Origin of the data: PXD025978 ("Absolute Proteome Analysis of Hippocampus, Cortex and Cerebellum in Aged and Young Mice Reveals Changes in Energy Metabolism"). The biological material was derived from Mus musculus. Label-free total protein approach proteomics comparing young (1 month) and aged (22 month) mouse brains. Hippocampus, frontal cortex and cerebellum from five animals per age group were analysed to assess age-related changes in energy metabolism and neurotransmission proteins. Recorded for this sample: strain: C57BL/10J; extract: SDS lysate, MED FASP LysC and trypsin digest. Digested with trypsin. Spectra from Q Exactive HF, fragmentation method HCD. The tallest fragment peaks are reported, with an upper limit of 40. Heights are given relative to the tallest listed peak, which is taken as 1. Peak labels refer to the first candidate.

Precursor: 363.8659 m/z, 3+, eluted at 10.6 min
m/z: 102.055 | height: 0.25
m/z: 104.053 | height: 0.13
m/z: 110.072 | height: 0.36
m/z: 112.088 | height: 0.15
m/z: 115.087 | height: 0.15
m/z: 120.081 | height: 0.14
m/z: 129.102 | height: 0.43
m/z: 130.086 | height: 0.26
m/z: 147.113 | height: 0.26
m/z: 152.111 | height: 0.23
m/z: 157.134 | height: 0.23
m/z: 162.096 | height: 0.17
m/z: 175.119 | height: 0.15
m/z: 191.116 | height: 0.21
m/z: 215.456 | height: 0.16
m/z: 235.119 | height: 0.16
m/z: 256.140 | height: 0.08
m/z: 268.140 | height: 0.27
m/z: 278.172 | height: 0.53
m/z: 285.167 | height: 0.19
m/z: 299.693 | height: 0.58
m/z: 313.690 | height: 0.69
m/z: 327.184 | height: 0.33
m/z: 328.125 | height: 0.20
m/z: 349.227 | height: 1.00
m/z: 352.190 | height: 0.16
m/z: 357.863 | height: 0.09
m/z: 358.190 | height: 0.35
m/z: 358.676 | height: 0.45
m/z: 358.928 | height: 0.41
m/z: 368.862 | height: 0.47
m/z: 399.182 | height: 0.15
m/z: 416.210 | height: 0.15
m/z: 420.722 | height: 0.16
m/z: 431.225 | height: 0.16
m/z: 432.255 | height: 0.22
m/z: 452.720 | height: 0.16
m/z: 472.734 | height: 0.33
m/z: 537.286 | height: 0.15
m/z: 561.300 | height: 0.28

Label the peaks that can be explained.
{"147.113": "y1 +K", "152.111": "y2^2+ +R", "432.255": "y3 +E", "561.300": "y4 +E", "285.167": "b2 +QR", "416.210": "b3 +M", "129.102": "y1-18", "130.086": "y1-17", "268.140": "b2-17", "399.182": "b3-17", "357.863": "precursor-18^3+", "358.190": "precursor-17^3+", "102.055": "imm. E", "104.053": "imm. M", "112.088": "imm. R-17"}

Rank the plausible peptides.
QRMLEERK - 0.99

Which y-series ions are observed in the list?
y1, y2, y3 and y4.

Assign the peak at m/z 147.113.
The annotation at m/z 147.113 is y1, which stands for the last residue (K), charge 1+.

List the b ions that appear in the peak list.
b2 and b3.